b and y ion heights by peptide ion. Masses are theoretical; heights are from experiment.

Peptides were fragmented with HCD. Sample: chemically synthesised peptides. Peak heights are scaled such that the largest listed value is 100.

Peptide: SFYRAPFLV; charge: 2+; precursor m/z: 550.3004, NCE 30
118.086 18 <y1+>, 231.170 21 <y2+>
235.108 13 <b2+>, 313.158 4 <b5++>
361.685 10 <b6++>, 435.219 5 <b7++>
491.761 6 <b8++>, 554.272 5 <b4+>
625.309 11 <b5+>, 702.430 6 <y6+>
722.362 3 <b6+>, 865.493 28 <y7+>
869.430 100 <b7+>, 982.515 36 <b8+>

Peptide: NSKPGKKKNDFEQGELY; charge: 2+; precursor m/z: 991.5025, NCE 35
182.081 28 <y1+>, 202.082 45 <b2+>
330.177 28 <b3+>, 427.230 11 <b4+>
609.288 11 <y5+>, 612.346 14 <b6+>
622.841 7 <b11++>, 687.362 17 <b12++>
740.441 15 <b7+>, 751.392 40 <b13++>
778.391 4 <y13++>, 779.902 24 <b14++>
826.918 33 <y14++>, 844.424 100 <b15++>
868.536 14 <b8+>, 890.965 6 <y15++>
900.966 46 <b16++>, 1097.606 22 <b10+>
1242.564 11 <y10+>, 1244.675 13 <b11+>
1370.659 13 <y11+>, 1373.717 21 <b12+>
1501.776 9 <b13+>, 1555.775 4 <y13+>
1652.828 69 <y14+>, 1687.840 4 <b15+>

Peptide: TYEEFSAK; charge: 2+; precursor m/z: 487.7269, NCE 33
147.113 19 <y1+>, 218.150 22 <y2+>
265.118 28 <b2+>, 305.182 43 <y3+>
394.161 3 <b3+>, 437.203 3 <y7++>
452.250 40 <y4+>, 581.293 34 <y5+>
710.336 100 <y6+>, 873.399 19 <y7+>

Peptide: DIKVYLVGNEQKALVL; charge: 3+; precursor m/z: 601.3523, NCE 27
132.102 93 <y1+>, 229.118 7 <b2+>
231.170 43 <y2+>, 357.213 5 <b3+>
366.718 2 <b6++>, 400.747 2 <y7++>
416.252 5 <b7++>, 456.282 18 <b4+>
457.769 2 <y8++>, 535.814 3 <y10++>
543.386 6 <y5+>, 566.306 3 <b10++>
619.345 16 <b5+>, 671.445 10 <y6+>
694.383 11 <b12++>, 729.901 100 <b13++>
732.429 50 <b6+>, 786.443 77 <b14++>
787.469 16 <y14++>, 800.488 5 <y7+>
831.497 32 <b7+>, 835.977 23 <b15++>
888.519 8 <b8+>, 914.531 4 <y8+>
971.552 11 <y9+>, 1002.562 4 <b9+>
1131.604 3 <b10+>, 1259.663 3 <b11+>

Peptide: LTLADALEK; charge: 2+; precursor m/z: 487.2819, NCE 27
147.113 3 <y1+>, 215.139 63 <b2+>
276.155 6 <y2+>, 328.223 2 <b3+>
380.216 11 <y7++>, 389.239 4 <y3+>
399.260 1 <b4+>, 430.740 4 <y8++>
460.277 10 <y4+>, 575.304 18 <y5+>
585.324 2 <b6+>, 646.341 51 <y6+>
759.425 100 <y7+>, 860.472 33 <y8+>

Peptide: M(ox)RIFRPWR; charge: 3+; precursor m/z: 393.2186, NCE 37
175.119 71 <y1+>, 229.629 18 <y3++>
304.144 4 <b2+>, 307.680 7 <y4++>
360.702 1 <b5++>, 361.198 31 <y2+>
381.214 35 <y5++>, 437.756 68 <y6++>
458.251 100 <y3+>, 564.296 1 <b4+>

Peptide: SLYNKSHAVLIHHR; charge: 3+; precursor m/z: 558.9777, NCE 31
175.119 23 <y1+>, 201.123 27 <b2+>
225.122 7 <y3++>, 281.664 3 <y4++>
312.178 13 <y2+>, 338.206 2 <y5++>
347.182 2 <b6++>, 364.187 3 <b3+>
387.740 8 <y6++>, 415.711 13 <b7++>
423.259 5 <y7++>, 449.237 31 <y3+>
451.230 17 <b8++>, 491.788 8 <y8++>
500.764 11 <b9++>, 535.304 15 <y9++>
557.306 9 <b10++>, 562.321 32 <y4+>
599.352 14 <y10++>, 606.325 3 <b5+>
656.373 26 <y11++>, 675.405 36 <y5+>
737.905 100 <y12++>, 774.473 20 <y6+>
830.416 3 <b7+>, 845.510 15 <y7+>
901.453 6 <b8+>, 982.569 4 <y8+>
1069.601 7 <y9+>

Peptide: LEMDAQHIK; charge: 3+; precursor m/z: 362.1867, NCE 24
147.113 25 <y1+>, 243.134 34 <b2+>
260.197 22 <y2+>, 298.679 19 <y5++>
356.193 30 <y6++>, 397.256 31 <y3+>
421.713 70 <y7++>, 486.234 19 <y8++>
489.201 3 <b4+>, 525.314 17 <y4+>
596.352 47 <y5+>, 711.378 100 <y6+>
825.356 3 <b7+>, 842.419 5 <y7+>